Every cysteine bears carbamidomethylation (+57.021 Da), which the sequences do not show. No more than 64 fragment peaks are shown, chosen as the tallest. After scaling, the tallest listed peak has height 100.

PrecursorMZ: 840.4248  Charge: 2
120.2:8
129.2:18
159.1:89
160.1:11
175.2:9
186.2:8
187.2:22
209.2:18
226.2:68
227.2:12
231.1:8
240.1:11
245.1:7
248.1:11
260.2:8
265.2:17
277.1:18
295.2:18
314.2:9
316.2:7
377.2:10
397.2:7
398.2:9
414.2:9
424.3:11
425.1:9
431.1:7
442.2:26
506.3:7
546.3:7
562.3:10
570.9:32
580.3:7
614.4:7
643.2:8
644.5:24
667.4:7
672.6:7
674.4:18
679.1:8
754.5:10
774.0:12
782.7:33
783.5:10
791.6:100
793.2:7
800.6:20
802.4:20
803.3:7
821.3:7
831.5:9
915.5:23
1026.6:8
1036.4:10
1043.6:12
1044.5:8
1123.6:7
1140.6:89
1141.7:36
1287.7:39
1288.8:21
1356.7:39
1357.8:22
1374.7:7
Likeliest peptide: KPS[Phospho]FPQLQQSANVR 99%
Theoretical neutral mass: 1678.8192 Da
Share of listed intensity explained: 58%
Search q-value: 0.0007
Species: Saccharomyces cerevisiae
Residues the ladder does not order: K1-P2, S10-V13
Peak annotations: precursor-H3PO4 2+ 791.6, y10 1140.6, b2 226.2, y11 1287.7, y12-H3PO4 1356.7, y10 isotope 1141.7, y10 2+ 570.9, b4-H3PO4 or y4-NH3 442.2, y11 2+ 644.5, y8 915.5, y12-H3PO4 isotope 1357.8, y11 isotope 1288.8, y7 802.4, b3-H3PO4 295.2, y6 674.4, b2-NH3 209.2, y9 1043.6, precursor-H2O 2+ 831.5, y1 175.2, y9 isotope 1044.5, y9-NH3 1026.6, immonium F 120.2, y12-H3PO4 2+ 679.1, y5 546.3, b6-H3PO4 667.4, y7 isotope 803.3

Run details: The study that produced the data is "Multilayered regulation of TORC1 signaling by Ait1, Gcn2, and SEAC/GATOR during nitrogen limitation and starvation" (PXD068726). Sampled organism(s): Saccharomyces cerevisiae. Proteolysis was carried out with trypsin. Spectra from Orbitrap Fusion Lumos. Low-resolution MS/MS; allow 0.5 m/z on fragment masses.